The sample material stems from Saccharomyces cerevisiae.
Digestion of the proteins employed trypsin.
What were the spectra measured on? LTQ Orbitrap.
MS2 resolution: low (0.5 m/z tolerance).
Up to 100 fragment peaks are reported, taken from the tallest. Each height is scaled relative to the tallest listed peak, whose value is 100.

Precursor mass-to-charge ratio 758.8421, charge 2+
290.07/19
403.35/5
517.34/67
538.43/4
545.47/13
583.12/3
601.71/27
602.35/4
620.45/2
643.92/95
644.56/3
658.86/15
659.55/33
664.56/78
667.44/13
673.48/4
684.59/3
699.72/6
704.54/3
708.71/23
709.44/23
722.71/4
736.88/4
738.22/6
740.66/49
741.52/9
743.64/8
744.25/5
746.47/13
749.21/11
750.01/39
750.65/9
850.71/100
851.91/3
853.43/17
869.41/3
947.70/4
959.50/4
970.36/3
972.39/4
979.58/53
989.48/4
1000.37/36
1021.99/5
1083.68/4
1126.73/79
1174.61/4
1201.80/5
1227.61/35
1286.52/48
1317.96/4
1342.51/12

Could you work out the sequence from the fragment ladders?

Precursor neutral mass is 1515.670 Da (m/z 758.8421, charge state 2+).

y ladder (C-terminus first), start = water + proton (19.018):
y2 290.07: +271.05 = a gap that may be D + R (this step gives no order)
y3 403.35: +113.28 = L/I
y4 517.34: +113.99 = N
y5 664.56: +147.22 = F
y6 850.71: +186.15 = W
y7 979.58: +128.87 = E
y8 1126.73: +147.15 = F
y9 1286.52: +159.79 = C(+57.02)
Last y ion to whole peptide (MH+): 230.16 = a gap that may be D + D, or E + T, or M + V (this step gives no order)

Beginning at a proton (1.007), read the b ions from the N-terminus:
b ion 538.43: +537.42 = residues not identified by this step
b ion 667.44: +129.01 = E
b ion 853.43: +185.99 = W
b ion 1000.37: +146.94 = F
b ion 1227.61: +227.24 = a gap that may be A + R, or K/Q + V, or L/I + N (this step gives no order)
b ion 1342.51: +114.90 = D
Step from the last b ion to MH+ less water: 156.16 = R

Result: (230.16 Da)C[+57.0215]FEWFNLDR, incomplete where a mass is shown. Each L may be isoleucine.

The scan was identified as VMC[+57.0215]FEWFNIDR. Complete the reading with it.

- VM: calculated 230.109, observed 230.16
Total: 1515.664 Da calculated, 1515.670 Da from the precursor.

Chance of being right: 99%
Ions assigned: 290.07 = y2, 403.35 = y3, 517.34 = y4, 538.43 = b4, 643.92 = y9 2+, 664.56 = y5, 667.44 = b5, 709.44 = y10 2+, 750.01 = precursor-H2O 2+, 850.71 = y6, 853.43 = b6, 972.39 = a7, 979.58 = y7, 1000.37 = b7, 1126.73 = y8, 1227.61 = b9, 1286.52 = y9, 1342.51 = b10